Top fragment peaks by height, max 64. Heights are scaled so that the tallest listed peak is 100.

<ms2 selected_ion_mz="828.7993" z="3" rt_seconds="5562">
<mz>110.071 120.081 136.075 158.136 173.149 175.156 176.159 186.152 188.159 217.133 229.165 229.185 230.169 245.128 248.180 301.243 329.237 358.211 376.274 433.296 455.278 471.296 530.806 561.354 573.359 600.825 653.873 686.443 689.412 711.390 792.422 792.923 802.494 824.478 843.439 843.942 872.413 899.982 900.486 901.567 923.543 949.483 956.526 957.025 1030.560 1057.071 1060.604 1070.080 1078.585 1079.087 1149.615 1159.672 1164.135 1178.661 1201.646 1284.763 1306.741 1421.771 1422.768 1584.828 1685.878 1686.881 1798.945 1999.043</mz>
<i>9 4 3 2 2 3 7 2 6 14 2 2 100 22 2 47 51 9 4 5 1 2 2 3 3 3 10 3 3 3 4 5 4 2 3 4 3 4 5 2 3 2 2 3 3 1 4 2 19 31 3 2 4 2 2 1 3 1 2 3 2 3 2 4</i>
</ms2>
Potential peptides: no confident match

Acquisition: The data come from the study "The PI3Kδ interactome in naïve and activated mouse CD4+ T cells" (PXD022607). Species: Mus musculus. The sample: material: CD4+ T cell blasts; extract: streptavidin affinity purification; mixed: p110δ-AviTag vs control pull-down, unstimulated vs TCR-stimulated. Proteins were proteolysed with trypsin. Recorded with HCD fragmentation (instrument: Q Exactive Plus).